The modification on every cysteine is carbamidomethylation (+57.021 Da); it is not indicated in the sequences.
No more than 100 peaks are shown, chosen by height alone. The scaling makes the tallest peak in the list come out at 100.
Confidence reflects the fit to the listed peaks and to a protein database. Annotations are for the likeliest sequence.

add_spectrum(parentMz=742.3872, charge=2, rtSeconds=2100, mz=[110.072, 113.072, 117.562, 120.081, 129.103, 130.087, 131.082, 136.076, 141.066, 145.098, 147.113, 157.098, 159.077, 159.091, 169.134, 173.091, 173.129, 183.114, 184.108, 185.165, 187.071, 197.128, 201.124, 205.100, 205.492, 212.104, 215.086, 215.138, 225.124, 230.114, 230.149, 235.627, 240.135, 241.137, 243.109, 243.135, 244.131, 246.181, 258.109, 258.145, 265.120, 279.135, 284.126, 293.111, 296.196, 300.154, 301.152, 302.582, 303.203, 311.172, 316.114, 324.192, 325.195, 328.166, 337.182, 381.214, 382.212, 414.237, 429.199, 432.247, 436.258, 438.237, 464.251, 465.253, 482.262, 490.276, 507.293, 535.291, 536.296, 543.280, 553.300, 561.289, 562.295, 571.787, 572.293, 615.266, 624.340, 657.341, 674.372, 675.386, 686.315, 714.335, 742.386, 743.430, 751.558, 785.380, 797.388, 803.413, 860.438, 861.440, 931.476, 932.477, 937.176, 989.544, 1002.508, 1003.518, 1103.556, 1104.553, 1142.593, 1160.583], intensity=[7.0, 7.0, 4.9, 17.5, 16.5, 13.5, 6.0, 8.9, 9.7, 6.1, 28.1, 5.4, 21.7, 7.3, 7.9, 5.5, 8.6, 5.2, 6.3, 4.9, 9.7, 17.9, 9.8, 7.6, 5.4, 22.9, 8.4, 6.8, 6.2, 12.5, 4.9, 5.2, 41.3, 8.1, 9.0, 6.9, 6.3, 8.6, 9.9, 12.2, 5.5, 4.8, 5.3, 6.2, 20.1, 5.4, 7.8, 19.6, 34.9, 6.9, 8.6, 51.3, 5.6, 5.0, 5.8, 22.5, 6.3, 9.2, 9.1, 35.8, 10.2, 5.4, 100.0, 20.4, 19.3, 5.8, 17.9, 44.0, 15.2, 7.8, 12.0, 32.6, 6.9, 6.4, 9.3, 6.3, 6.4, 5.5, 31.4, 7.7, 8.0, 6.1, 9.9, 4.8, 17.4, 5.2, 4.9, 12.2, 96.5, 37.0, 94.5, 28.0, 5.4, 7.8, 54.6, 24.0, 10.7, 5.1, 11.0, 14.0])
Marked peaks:
ion	m/z
y1-18	129.103
y1-17	130.087
GT-28 internal	131.082
GT-18 internal	141.066
TA-28 internal	145.098
y1	147.113
VG internal	157.098
GT internal	159.077
TA internal	173.091
GE internal	187.071
a2	197.128
GTA-18 internal	212.104
EI-28 internal	215.138
b2	225.124
GTA internal	230.114
VGT-18 internal	240.135
VGT-18 internal isotope	241.137
EI internal	243.135
TAA internal	244.131
y2	246.181
AGE internal	258.109
VGT internal	258.145
a3	296.196
GEI internal	300.154
GTAA internal	301.152
y3	303.203
EEG internal	316.114
b3	324.192
b3 isotope	325.195
b4	381.214
y4-18	414.237
GEIE internal	429.199
y4	432.247
b5-18	464.251
b5-18 isotope	465.253
b5	482.262
b6-18	535.291
b6-18 isotope	536.296
y5-18	543.280
b6	553.300
y5	561.289
y5 isotope	562.295
y12-18^2+	571.787
b7	624.340
y6-17	657.341
y6	674.372
prec^2+	742.386
y7	803.413
y8	860.438
y8 isotope	861.440
y9	931.476
y9 isotope	932.477
y10	1002.508
y10 isotope	1003.518
y11	1103.556
y11 isotope	1104.553
y12	1160.583
Best candidate: [Gln->pyro-Glu]-QLVGTAAGEIEEGVK (99%)
Modifications: cyclisation to pyroglutamate on the N-terminus
Explained intensity: 78%
Bond coverage: 13 of 14
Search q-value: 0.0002
Protein match: Cyst matrix protein (BN1205_017540, B9Q5Z1)
Residues: 378-392
Residues whose order the peaks leave open: Q1-L2

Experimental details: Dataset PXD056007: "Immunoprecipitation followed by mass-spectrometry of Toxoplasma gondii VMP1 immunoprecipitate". Sample source (organism): Toxoplasma gondii RH. Cleavage enzyme: trypsin. Acquisition details: instrument Q Exactive HF, fragmentation HCD.